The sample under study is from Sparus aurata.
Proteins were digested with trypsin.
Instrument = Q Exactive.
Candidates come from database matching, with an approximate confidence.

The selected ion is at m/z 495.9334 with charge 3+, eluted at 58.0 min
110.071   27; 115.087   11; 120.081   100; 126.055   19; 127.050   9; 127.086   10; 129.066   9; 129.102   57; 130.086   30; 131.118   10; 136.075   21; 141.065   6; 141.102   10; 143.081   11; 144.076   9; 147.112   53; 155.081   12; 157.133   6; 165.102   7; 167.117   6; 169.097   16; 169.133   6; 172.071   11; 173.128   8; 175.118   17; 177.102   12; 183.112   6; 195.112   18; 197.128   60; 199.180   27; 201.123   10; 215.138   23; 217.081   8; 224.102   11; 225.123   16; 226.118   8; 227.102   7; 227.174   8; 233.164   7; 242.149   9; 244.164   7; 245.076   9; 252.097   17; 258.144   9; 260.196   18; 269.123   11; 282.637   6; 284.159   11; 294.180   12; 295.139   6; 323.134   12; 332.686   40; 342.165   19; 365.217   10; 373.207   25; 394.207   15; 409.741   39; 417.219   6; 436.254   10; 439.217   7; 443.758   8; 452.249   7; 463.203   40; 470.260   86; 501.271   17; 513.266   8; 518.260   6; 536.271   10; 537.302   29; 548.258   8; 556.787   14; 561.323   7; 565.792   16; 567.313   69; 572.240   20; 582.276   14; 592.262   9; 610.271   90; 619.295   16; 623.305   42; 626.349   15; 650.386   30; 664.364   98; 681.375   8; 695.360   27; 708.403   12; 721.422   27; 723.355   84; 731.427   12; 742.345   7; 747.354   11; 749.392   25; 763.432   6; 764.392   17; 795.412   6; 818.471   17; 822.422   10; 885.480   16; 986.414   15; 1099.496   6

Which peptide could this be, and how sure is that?
HGPNGFIVPPPPEK
Certainty: confident

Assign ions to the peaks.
{"147.112": "y1", "373.207": "y3", "470.260": "y4", "567.313": "y5", "284.159": "y5^2+", "664.364": "y6", "332.686": "y6^2+", "763.432": "y7", "463.203": "b5", "610.271": "b6", "723.355": "b7", "822.422": "b8", "129.102": "y1-H2O", "130.086": "y1-NH3", "258.144": "y2-H2O", "452.249": "y4-H2O", "592.262": "b6-H2O", "582.276": "a6", "695.360": "a7", "127.086": "int GP-CO", "144.076": "int NG-CO", "155.081": "int GP", "167.117": "int PP-CO", "169.133": "int VP-CO", "172.071": "int NG", "195.112": "int PP", "197.128": "int VP", "227.102": "int PE", "269.123": "int GPN", "294.180": "int VPP", "518.260": "int PPPPE", "110.071": "imm(H)", "120.081": "imm(F)"}

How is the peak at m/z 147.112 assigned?
m/z 147.112: y1, the last residue (K), charge 1+.

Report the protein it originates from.
Sorting nexin-1 (SNX1, A0A671VPE9), residues 490 to 503.

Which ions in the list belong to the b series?
b5, b6, b7 and b8.

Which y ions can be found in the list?
y1, y3, y4, y5, y6 and y7.